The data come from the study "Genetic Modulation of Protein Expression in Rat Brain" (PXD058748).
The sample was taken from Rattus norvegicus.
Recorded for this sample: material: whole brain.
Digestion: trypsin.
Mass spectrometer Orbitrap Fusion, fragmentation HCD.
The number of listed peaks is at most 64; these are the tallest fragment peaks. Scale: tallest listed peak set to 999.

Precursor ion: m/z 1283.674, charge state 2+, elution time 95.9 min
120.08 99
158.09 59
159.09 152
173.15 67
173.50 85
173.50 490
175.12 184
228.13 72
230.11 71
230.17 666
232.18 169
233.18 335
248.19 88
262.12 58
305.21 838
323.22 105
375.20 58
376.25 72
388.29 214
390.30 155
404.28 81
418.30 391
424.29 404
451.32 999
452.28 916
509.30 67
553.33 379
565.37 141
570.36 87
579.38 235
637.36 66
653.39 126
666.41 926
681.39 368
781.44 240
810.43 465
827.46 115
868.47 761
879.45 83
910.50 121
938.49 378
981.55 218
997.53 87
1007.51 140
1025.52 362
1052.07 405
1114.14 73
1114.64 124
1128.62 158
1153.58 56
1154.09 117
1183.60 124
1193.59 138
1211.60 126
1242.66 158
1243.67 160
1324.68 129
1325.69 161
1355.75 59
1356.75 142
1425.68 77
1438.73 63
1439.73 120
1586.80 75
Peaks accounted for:
y1	451.32
y2	579.38
y3	666.41
y4	781.44
y5	868.47
y6	981.55
y7	1128.62
y8	1242.66
y9	1355.75
y14 2+	1007.51
b1	452.28
b2	553.33
b3	681.39
b4	810.43
b5	938.49
b6	1025.52
b7	1211.60
b8	1324.68
b9	1438.73
b7-H2O	1193.59
a1	424.29
a3	653.39
a5	910.50
a6	997.53
a7	1183.60
LN internal	228.13
TQ internal	230.11
NF internal	262.12
LNF internal	375.20
imm F	120.08
imm W	159.09
whole tag	305.21
y8 M+1	1243.67
b8 M+1	1325.69
Sequences that fit:
  (tmtpro)-FTQEQSWLNFISDSQK(tmtpro) 99%
Mods: a TMTpro tag on the N-terminus and a TMTpro tag on K16 | Formula: C104[13C]14H178N24[15N]4O35 | Explained intensity: 67% | Backbone bonds with an ion: 15 of 15 | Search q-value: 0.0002 | From protein: Ectonucleoside triphosphate diphosphohydrolase 1 (Entpd1, P97687) | Taxon: Rattus norvegicus